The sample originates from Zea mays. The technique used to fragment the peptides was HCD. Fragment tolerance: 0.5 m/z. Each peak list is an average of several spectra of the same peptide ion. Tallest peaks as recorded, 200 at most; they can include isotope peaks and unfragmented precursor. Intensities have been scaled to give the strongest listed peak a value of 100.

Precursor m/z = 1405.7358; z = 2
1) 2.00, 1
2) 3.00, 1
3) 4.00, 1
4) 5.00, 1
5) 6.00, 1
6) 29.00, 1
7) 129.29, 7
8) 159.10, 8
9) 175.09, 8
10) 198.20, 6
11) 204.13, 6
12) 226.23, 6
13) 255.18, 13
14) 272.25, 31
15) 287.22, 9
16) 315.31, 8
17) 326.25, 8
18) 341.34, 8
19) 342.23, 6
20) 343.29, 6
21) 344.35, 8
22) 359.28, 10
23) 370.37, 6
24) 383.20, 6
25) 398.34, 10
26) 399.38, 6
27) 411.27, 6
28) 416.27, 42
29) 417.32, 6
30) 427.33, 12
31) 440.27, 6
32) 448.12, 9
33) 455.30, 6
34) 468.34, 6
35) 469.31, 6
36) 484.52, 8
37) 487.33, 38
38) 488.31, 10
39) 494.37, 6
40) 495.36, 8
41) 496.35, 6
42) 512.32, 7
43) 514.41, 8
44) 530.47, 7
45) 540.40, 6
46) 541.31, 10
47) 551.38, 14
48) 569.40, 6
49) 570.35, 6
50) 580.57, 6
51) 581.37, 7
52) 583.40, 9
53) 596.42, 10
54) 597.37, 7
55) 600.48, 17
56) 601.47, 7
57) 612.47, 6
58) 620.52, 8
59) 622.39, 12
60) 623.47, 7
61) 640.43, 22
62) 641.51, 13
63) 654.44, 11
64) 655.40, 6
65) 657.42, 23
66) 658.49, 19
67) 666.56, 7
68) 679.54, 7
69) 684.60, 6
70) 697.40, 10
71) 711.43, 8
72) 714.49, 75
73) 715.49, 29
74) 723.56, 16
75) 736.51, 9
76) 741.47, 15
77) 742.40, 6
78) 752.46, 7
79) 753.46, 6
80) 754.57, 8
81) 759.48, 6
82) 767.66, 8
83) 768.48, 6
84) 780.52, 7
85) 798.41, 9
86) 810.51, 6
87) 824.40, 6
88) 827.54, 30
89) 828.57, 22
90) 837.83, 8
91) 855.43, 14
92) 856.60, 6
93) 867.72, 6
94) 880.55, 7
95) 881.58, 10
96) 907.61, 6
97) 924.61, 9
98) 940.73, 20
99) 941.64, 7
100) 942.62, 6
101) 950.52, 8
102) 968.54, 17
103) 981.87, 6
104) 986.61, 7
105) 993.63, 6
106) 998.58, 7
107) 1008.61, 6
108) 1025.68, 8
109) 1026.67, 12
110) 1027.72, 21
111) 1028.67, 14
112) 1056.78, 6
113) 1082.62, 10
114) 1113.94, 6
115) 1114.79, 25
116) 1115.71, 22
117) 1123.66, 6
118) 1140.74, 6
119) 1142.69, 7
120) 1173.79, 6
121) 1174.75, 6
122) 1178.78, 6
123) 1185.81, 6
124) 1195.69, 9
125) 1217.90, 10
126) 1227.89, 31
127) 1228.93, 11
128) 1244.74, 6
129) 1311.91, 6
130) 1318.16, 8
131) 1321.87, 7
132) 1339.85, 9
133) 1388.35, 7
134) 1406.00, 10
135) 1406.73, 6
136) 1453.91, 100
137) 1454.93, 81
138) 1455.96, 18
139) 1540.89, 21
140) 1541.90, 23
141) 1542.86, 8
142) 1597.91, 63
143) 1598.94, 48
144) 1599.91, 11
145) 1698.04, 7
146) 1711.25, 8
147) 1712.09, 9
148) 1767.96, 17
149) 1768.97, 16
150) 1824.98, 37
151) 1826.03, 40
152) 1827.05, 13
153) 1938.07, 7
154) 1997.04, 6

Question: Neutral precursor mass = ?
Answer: Multiplying (m/z − 1.00728) by 2 gives a neutral mass of 2809.457 Da.

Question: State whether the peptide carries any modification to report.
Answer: None.

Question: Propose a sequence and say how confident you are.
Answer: TGGVGGTGATGGLGGLGSPELSSLLGGLAGSPR (99%)

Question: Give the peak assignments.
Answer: 159.10 (b2), 175.09 (y1), 198.20 (b3-H2O), 255.18 (y2-NH3), 272.25 (y2), 287.22 (a4), 315.31 (b4), 341.34 (y3-H2O), 344.35 (a5), 359.28 (y3), 398.34 (y4-H2O), 411.27 (b6-H2O), 416.27 (y4), 417.32 (y4 13C), 487.33 (y5), 488.31 (y5 13C), 512.32 (b7-H2O), 530.47 (b7), 569.40 (b8-H2O), 570.35 (b8-NH3), 583.40 (y6-NH3), 600.48 (y6), 601.47 (y6 13C), 640.43 (b9-H2O or y7-NH3), 657.42 (y7), 697.40 (y8-NH3), 714.49 (y8), 715.49 (y8 13C), 741.47 (b10-H2O), 759.48 (b10), 798.41 (b11-H2O), 810.51 (y9-NH3), 827.54 (y9), 855.43 (b12-H2O), 856.60 (b12-H2O 13C), 940.73 (y10), 941.64 (y10 13C), 968.54 (b13-H2O), 986.61 (b13), 1025.68 (b14-H2O), 1026.67 (y23^2), 1027.72 (y11), 1028.67 (y11 13C), 1082.62 (b15-H2O), 1114.79 (y12), 1185.81 (a16), 1195.69 (b16-H2O), 1227.89 (y13), 1228.93 (y13 13C), 1339.85 (y14-NH3 or b18-H2O), 1453.91 (y15), 1454.93 (y15 13C), 1540.89 (y16), 1541.90 (y16 13C), 1597.91 (y17), 1598.94 (y17 13C), 1767.96 (y19), 1768.97 (y19 13C), 1824.98 (y20), 1826.03 (y20 13C), 1938.07 (y21)